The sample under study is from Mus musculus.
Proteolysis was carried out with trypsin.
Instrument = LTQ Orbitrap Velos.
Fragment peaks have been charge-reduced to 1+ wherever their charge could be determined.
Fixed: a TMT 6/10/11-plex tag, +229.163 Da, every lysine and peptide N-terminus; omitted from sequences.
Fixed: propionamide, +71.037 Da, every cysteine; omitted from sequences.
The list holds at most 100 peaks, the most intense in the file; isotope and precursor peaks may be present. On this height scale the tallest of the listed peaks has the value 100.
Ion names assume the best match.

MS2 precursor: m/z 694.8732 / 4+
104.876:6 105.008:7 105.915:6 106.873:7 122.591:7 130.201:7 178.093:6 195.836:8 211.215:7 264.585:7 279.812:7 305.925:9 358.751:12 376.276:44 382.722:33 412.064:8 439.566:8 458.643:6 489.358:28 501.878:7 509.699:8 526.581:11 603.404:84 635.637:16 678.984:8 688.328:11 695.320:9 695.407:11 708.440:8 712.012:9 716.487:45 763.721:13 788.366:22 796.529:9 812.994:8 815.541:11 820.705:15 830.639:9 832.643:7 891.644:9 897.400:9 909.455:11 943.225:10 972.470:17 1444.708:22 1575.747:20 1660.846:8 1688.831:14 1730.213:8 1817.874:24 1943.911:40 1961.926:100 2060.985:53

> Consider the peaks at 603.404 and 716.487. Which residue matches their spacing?
That is a gap of 113.083, so it matches leucine or isoleucine (L/I) (residue mass 113.084).

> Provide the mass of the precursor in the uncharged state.
M = (m/z − 1.00728) × 4 = 2775.464 Da.

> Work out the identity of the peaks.
376.276 y1 +K, 489.358 y2 +L, 603.404 y3 +N, 716.487 y4 +I, 358.751 y4^2, 1444.708 b10, 1575.747 b11 +M, 788.366 b11^2, 1688.831 b12 +I, 1817.874 b13 +E, 635.637 b14^3 +S, 1961.926 b15 +G, 2060.985 b16 +V, 1943.911 b15-H2O, 972.470 b15-H2O^2

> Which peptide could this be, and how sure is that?
TREGNDLYHEMIESGVINLK (0.99)

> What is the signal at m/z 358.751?
m/z 358.751, ion y4^2, the last 4 residues (INLK), charge 2+.

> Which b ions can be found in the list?
b10, b11, b12, b13, b14, b15 and b16.

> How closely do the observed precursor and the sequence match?
Theory gives m/z 694.8731; the error is then +0.2 ppm.

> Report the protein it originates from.
ATP synthase F(1) complex catalytic subunit beta, mitochondrial (Atp5f1b, P56480), residues 240 to 259.